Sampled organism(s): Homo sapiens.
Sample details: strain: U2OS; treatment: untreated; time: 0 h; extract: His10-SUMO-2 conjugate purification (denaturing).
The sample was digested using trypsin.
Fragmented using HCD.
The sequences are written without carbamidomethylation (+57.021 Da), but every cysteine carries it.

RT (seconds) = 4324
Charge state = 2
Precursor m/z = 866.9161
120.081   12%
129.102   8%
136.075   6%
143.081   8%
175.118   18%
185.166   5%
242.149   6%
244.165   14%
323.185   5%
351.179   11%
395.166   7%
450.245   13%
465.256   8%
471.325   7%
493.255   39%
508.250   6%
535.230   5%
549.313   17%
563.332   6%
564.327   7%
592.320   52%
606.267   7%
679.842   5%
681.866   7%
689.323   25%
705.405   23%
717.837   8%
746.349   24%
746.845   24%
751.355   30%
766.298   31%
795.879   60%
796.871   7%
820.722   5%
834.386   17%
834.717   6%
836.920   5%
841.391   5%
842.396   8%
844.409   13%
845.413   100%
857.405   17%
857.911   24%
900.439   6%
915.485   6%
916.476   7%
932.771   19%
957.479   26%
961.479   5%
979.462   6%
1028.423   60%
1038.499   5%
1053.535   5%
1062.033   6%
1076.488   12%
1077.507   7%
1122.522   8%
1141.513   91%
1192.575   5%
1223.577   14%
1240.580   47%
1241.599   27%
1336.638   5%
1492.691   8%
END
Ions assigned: imm(Y) 136.075, b1 143.081, y1 175.118, b2 242.149, internal VGGH 351.179, a5 465.256, b5 493.255, y4 535.230, a6 564.327, b6 592.320, y5 606.267, y11^2+ 689.323, b7 705.405, y12^2+ 717.837, y13^2+ 746.349, y13^2+ M+1 746.845, y6 766.298, y14^2+ 795.879, p-H2O^2+ 857.911, y8 1028.423, y9 1141.513, y10 1240.580
Top candidate: [Carbamyl]-VVGGHVLYVCAACER (0.99)
Formula: C73H117N23O22S2
Theoretical neutral mass: 1731.8185 Da
Matched intensity: 54%
Bonds covered: 11 of 14
From protein: Zinc finger and BTB domain-containing protein 4 (ZBTB4, Q9P1Z0)
Position in protein: 302-316
Organism: Homo sapiens
Precursor neutral mass: 1731.818 Da
Residues whose order the peaks leave open: Y8-V9, A12-E14